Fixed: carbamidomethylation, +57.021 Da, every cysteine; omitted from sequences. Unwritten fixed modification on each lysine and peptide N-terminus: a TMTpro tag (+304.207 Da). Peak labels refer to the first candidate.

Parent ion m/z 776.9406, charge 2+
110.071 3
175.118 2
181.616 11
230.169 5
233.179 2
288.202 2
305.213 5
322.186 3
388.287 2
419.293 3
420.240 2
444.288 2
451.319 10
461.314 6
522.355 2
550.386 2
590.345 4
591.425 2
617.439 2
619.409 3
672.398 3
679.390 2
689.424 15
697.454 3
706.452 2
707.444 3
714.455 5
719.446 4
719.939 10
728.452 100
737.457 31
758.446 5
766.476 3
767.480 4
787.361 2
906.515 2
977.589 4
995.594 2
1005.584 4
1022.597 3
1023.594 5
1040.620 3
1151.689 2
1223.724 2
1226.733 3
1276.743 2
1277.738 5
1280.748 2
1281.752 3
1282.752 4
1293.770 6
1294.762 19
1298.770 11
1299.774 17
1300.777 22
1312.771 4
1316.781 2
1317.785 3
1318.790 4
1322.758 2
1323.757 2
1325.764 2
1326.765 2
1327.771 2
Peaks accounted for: 451.319 y1+; 550.386 y2+; 697.454 y3+; 461.314 b1+; 689.424 b3+; 766.476 y4-H3PO4+; 672.398 b3-NH3+; 758.446 b4-H3PO4+; 305.213 cleaved tag
Peptide matches:
1. RIDS[Phospho]FVK [0.90]
Chemical formula: C55[13C]14H116N13[15N]4O20P; Calculated mass: 1551.8671 Da; Cleavages seen: 5 of 6; Protein: Inactive rhomboid protein 1 (RHBDF1, Q96CC6); Measured neutral mass: 1551.867 Da; Order not fixed by the main ion series: I2-D3

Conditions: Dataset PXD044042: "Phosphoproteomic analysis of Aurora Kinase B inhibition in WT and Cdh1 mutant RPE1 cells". Organism of origin: Homo sapiens. Recorded for this sample: strain: RPE1; material: cells; tmt mix: wild type and Cdh1 mutant, barasertib and untreated. The proteins underwent trypsin digestion. Peptides were fragmented with HCD and the spectra were recorded on Orbitrap Eclipse.